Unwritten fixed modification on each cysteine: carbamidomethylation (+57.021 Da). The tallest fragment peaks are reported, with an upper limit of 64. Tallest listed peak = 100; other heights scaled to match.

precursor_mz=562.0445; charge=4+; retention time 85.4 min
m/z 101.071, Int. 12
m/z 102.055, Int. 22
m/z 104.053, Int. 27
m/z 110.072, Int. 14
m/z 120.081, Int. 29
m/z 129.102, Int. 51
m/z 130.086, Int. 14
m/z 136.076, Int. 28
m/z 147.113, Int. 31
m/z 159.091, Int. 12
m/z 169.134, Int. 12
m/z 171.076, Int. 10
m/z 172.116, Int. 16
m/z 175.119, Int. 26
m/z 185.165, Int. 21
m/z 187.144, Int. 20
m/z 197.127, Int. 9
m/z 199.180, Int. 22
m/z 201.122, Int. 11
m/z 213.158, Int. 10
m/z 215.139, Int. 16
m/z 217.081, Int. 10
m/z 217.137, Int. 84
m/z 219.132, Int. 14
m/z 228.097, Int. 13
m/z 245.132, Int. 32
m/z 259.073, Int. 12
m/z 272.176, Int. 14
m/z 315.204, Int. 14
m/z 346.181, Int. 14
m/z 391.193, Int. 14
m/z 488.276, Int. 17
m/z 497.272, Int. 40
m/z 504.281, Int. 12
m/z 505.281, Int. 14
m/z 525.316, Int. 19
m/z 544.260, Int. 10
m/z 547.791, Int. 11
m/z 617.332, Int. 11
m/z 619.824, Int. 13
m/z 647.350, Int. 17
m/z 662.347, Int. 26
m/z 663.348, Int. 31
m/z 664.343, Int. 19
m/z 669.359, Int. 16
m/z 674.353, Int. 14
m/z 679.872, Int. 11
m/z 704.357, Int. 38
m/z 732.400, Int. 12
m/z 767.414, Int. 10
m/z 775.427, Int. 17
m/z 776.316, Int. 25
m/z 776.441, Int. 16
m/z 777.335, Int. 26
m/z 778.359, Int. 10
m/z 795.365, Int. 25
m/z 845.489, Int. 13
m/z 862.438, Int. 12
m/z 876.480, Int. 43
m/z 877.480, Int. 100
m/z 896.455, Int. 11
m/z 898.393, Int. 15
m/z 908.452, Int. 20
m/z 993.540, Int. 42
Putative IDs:
  MKEFSATIVGSTPEELAAHVK (confidence 0.90)
Mods: none | Theoretical neutral mass: 2244.1460 Da | Mass error: +1.3 ppm | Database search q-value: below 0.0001 | Neutral mass: 2244.149 Da | Residues whose order the peaks leave open: M1-T7, G10-S11, P13-L16, A18-V20
Marked peaks: 102.055 (E immonium), 104.053 (M immonium), 110.072 (H immonium), 120.081 (F immonium), 129.102 (y1-H2O), 130.086 (y1-NH3), 147.113 (y1), 219.132 (y4-NH3^2), 497.272 (y9^2), 525.316 (y5), 547.791 (y10^2), 619.824 (y12^2), 669.359 (y13^2), 767.414 (y15-H2O^2), 795.365 (b7), 896.455 (b17^2), 908.452 (b8), 993.540 (y9)

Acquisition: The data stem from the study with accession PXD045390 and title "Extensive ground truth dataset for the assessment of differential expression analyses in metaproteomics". The peptides result from digestion with trypsin. MS2 spectra: HCD, acquired on Orbitrap Exploris 480.